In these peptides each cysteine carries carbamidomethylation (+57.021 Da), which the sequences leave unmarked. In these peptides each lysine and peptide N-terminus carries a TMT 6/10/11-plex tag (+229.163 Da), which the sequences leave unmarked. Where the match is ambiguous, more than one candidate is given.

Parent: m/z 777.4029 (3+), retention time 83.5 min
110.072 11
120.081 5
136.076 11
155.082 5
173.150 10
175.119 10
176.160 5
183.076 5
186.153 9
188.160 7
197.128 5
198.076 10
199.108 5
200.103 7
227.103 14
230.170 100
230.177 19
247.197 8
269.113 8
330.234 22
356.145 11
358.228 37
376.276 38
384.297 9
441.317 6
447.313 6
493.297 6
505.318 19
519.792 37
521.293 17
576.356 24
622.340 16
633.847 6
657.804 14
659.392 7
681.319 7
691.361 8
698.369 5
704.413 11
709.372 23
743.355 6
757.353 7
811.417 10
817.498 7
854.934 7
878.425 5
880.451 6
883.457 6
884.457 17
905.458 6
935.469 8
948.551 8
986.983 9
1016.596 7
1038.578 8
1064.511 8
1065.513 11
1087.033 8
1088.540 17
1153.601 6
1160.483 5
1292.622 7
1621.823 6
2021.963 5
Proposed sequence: unidentified
Precursor neutral mass: 2329.187 Da

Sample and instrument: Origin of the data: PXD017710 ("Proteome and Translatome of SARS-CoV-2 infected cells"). The sample was taken from Homo sapiens. Recorded for this sample: run type: fraction series; material: cells; fraction: 2. The protease here was trypsin. Mass spectrometer: Q Exactive HF. Fragmentation method: HCD.